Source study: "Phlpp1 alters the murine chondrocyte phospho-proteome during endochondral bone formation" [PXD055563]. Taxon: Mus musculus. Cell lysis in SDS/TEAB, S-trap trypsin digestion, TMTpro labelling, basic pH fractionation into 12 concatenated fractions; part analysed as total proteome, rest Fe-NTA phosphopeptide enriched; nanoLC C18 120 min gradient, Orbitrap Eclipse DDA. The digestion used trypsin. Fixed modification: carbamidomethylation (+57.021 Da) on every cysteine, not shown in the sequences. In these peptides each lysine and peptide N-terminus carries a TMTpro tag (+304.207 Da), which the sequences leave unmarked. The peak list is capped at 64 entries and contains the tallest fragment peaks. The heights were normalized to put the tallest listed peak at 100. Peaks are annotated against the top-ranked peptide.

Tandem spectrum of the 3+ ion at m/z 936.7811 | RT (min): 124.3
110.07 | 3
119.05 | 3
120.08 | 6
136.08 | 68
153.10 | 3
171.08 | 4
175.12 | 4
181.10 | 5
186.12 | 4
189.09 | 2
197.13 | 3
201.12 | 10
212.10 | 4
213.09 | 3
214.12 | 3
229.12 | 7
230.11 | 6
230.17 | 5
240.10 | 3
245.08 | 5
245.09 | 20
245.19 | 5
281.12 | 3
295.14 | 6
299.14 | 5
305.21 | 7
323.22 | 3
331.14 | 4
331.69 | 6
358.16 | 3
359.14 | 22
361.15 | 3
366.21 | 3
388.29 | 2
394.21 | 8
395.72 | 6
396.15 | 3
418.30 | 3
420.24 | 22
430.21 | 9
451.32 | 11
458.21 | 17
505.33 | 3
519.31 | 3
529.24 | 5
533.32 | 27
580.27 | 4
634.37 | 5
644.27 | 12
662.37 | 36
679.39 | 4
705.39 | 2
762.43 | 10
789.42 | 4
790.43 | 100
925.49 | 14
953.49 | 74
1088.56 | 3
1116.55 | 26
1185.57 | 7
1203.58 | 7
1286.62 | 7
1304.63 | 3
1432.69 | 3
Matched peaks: 790.43 b4; 953.49 b5; 136.08 imm(Y); 662.37 b3; 533.32 b2; 1116.55 b6; 420.24 b1; 245.09 int. M[Oxidation]P; 925.49 a5; 201.12 int. ID-CO; 762.43 a4; 1185.57 b7-H2O; 1203.58 b7; 229.12 int. ID; 1286.62 b8-H2O; 305.21 intact tag; 230.11 int. TQ; 245.08 int. DE; 245.19 y2; 634.37 a3; 212.10 int. TQ-H2O; 186.12 int. NV-CO; 171.08 int. ST-H2O; 358.16 int. IDE; 1088.56 a6; 214.12 int. NV; 1432.69 b9; 505.33 a2; 1304.63 b8; 189.09 int. ST
Leading candidate: DIEQYYSTQIDEM[Oxidation]PMNVADLI [fair, 65%]; alternatively DIEQYYSTQIDEMPM[Oxidation]NVADLI [speculative, 35%]
From protein: Eukaryotic initiation factor 4A-III (Eif4a3, Q91VC3)
Location: 391-411
Observed mass: 2807.321 Da